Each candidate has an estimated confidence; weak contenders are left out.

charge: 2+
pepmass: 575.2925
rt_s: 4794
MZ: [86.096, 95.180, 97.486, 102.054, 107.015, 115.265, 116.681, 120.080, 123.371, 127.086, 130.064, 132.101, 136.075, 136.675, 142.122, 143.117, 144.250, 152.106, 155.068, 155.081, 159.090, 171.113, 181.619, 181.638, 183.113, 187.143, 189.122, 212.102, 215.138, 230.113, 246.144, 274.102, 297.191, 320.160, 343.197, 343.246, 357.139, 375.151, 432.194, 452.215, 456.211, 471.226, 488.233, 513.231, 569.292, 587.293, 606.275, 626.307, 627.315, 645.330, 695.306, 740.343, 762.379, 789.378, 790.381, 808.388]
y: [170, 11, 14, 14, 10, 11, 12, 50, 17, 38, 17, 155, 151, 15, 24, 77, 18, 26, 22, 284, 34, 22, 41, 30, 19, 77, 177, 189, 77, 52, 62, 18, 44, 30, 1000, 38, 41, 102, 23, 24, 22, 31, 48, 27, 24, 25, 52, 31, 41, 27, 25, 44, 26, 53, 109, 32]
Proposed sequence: LTGTDVGYPGGL
How sure: very high
Competing matches: none found
Modifications: none; Formula: C51H80N12O18; Precursor mass error: -0.8 ppm; Matched intensity: 70%; Backbone bonds with an ion: 6 of 11; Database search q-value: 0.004; Residues the ladder does not order: L1-T2, G3-D5, V6-Y8
Peak assignments:
- y1+, 132.101
- y2+, 189.122
- y3+, 246.144
- y4+, 343.197
- b2+, 215.138
- b5+, 488.233
- y2-H2O+, 171.113
- b6-H2O+, 569.292
- b7-H2O+, 626.307
- b8-H2O+, 789.378
- a2+, 187.143
- internal PG-CO, 127.086
- internal PG, 155.081
- internal PGG, 212.102
- internal GTD, 274.102
- internal VGY, 320.160
- internal TGTD, 375.151
- immonium L/I, 86.096
- immonium Y, 136.075

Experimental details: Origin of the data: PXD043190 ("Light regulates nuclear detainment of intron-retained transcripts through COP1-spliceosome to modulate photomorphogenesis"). The origin of the sample is Arabidopsis thaliana. Digest: trypsin. Fragmentation: HCD; instrument: Orbitrap Fusion.